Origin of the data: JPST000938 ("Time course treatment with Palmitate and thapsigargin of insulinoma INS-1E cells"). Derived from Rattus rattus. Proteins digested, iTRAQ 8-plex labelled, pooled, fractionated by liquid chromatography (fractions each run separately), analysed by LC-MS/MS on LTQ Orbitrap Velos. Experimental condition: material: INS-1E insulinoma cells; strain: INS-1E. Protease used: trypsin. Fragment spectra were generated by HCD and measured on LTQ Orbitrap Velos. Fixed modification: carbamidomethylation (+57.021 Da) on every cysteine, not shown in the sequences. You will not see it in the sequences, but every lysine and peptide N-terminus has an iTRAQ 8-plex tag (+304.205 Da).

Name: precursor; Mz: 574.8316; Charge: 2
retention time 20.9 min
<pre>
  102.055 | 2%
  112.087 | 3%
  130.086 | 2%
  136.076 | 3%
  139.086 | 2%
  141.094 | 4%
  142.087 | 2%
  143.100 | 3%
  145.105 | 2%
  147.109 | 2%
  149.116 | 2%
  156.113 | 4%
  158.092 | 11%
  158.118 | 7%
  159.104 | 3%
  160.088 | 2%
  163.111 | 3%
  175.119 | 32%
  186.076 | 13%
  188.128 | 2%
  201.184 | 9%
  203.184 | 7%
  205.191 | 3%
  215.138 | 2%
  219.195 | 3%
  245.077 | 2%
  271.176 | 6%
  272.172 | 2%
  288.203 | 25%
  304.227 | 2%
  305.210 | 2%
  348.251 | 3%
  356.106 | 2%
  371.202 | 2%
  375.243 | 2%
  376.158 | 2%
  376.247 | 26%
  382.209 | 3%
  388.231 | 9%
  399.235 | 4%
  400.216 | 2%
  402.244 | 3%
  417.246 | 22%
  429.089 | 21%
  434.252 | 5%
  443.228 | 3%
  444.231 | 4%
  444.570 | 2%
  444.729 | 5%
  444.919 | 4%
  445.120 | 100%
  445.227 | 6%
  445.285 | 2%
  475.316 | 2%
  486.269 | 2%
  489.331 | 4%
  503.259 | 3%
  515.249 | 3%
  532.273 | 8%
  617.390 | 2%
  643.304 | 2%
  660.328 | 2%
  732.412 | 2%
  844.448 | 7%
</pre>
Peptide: ALQDELR 0.75; else AIQDEIR 0.25
Neutral mass: 1147.649 Da
Peak labels for the first candidate: Imm-E (102.055), Imm-R-17 (112.087), y1-17 (158.092), y1 (175.119), y2-17 (271.176), y2 (288.203), tag ion (305.210), a1 (348.251), b1 (376.247), y3-18 (399.235), y3-17 (400.216), y3 (417.246), b2 (489.331), y4-17 (515.249), y4 (532.273), b3 (617.390), y5-17 (643.304), y5 (660.328), b4 (732.412), b5-17 (844.448)